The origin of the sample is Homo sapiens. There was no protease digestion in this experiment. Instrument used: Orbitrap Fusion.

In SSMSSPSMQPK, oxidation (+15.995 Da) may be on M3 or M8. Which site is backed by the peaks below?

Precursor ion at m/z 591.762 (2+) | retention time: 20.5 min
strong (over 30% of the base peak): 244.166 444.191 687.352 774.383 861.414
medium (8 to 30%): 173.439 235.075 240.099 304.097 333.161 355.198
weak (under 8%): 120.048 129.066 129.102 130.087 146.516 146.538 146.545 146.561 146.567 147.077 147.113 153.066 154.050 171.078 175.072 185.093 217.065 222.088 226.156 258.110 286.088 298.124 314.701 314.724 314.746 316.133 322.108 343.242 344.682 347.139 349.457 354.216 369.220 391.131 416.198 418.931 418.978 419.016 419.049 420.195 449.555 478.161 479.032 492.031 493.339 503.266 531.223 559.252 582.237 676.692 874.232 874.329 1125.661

The modification sits at M3, so the peptide is SSM(+15.99)SSPSMQPK. The ion evidence from y6 at 687.352, y7 at 774.383 and y8 at 861.414 matches a modified M3 and not a modification on M8.

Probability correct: 0.99
Fragment assignments: 147.113 (y1) | 244.166 (y2) | 503.266 (y4) | 687.352 (y6) | 774.383 (y7) | 861.414 (y8) | 175.072 (b2) | 322.108 (b3) | 129.102 (y1-18) | 130.087 (y1-17) | 226.156 (y2-18) | 354.216 (y3-18) | 355.198 (y3-17) | 258.110 (b3-64) | 304.097 (b3-18) | 391.131 (b4-18) | 478.161 (b5-18) | 147.077 (a2) | 185.093 (int(SP)) | 217.065 (int(SM(+15.99)-18)) | 235.075 (int(SM(+15.99))) | 298.124 (int(PSM-18)) | 316.133 (int(PSM)) | 347.139 (int(SMQ)) | 444.191 (int(PSMQ))